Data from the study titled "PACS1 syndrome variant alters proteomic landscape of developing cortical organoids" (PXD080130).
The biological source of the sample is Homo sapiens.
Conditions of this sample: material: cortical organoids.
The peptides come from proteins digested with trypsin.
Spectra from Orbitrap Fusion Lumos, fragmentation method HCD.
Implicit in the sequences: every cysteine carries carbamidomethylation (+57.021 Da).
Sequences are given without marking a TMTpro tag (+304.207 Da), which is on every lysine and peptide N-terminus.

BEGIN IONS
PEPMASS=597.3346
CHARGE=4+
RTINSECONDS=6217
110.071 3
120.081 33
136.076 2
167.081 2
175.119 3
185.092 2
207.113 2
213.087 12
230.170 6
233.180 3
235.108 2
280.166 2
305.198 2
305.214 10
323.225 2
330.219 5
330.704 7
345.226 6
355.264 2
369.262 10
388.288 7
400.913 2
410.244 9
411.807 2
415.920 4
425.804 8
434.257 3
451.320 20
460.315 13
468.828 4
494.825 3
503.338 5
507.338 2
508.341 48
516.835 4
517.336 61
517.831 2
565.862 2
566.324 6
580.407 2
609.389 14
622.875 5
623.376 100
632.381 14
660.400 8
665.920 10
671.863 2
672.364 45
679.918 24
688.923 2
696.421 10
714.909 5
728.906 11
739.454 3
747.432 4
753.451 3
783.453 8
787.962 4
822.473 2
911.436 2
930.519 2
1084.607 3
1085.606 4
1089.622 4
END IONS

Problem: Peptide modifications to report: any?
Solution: Yes: phosphorylation on S3.

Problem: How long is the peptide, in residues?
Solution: 13 amino acid residues.

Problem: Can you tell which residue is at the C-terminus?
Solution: Lysine (K).

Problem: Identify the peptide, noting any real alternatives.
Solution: KLS(+79.97)NPDIFSSTGK (confident, 99%)

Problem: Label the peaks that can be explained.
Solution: Imm-F = 120.081 | PD-CO internal = 185.092 | FS-CO internal = 207.113 | PD internal = 213.087 | FS internal = 235.108 | y3^2 = 305.198 | tag ion = 305.214 | b1^2 = 369.262 | b2^2 = 425.804 | y1 = 451.320 | b3-H3PO4^2 = 460.315 | y2 = 508.341 | b4-H3PO4^2 = 517.336 | b5-H3PO4^2 = 565.862 | b4^2 = 566.324 | y3 = 609.389 | b6-H3PO4^2 = 623.376 | b6^2 = 672.364 | b7-H3PO4^2 = 679.918 | y4 = 696.421 | b7^2 = 728.906 | b8-H3PO4^2 = 753.451 | y5 = 783.453 | y6 = 930.519